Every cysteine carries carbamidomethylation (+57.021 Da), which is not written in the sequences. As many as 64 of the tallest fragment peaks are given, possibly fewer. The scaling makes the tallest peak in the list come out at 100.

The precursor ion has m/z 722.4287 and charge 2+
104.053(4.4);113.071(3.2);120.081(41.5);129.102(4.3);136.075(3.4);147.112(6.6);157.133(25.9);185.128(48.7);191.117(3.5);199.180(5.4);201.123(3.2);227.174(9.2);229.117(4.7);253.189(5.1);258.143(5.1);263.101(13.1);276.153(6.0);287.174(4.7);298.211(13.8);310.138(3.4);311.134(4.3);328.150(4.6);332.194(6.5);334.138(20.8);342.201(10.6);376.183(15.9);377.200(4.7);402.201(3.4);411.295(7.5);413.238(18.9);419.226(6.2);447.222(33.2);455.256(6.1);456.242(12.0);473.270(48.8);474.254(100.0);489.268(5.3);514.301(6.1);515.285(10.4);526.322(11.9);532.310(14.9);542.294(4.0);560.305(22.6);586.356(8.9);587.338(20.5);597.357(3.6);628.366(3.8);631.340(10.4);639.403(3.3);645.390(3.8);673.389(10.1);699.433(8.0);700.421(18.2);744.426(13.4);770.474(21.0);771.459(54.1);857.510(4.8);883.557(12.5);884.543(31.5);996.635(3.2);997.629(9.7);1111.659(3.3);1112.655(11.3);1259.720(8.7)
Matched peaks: 147.11 [y1 +K]; 276.15 [y2 +Q[+0.9840]]; 377.20 [y3 +T]; 474.25 [y4 +P]; 587.34 [y5 +I]; 700.42 [y6 +L]; 771.46 [y7 +A]; 884.54 [y8 +I]; 997.63 [y9 +L]; 1112.66 [y10 +D]; 1259.72 [y11 +F]; 185.13 [b2 +LA]; 332.19 [b3 +F]; 447.22 [b4 +D]; 560.31 [b5 +L]; 673.39 [b6 +I]; 744.43 [b7 +A]; 857.51 [b8 +L]; 129.10 [y1-H2O]; 258.14 [y2-H2O]; 456.24 [y4-H2O]; 342.20 [y6-NH3++]; 542.29 [b5-H2O]; 157.13 [a2]; 419.23 [a4]; 532.31 [a5]; 645.39 [a6]; 199.18 [internal LI-CO]; 201.12 [internal DL-CO]; 227.17 [internal LI]; 229.12 [internal DL]; 263.10 [internal FD]; 298.21 [internal LIA]; 310.14 [internal PTQ[+0.9840]-H2O]; 328.15 [internal PTQ[+0.9840]]; 334.14 [internal AFD]; 376.18 [internal FDL]; 411.30 [internal LIAL]; 413.24 [internal DLIA]; 489.27 [internal FDLI]; 120.08 [Imm-F]
Top candidate: LAFDLIALIPTQ[+0.9840]K
Match confidence: confident, 99%
Next best: none
Modified residues: deamidation on Q12 | Elemental formula: C69H114N14O19 | Calculated mass: 1442.8385 Da | Mass error: +3.0 ppm | Bonds covered: 11 of 12 | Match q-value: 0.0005 | Residues the ladder does not order: L1-A2

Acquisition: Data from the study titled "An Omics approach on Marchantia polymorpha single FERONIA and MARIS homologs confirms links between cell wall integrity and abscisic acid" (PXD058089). Sample from Marchantia polymorpha. The sample: run type: fraction series; material: thallus with rhizoids; pooled conditions: Tak-1, Tak-2, Mpfer-1, Mpmri-1; extract: strong cation exchange fractionation; fraction: SCX fraction 8. Digested with trypsin. The fragmentation method was HCD, and the measurements were made on Q Exactive Plus.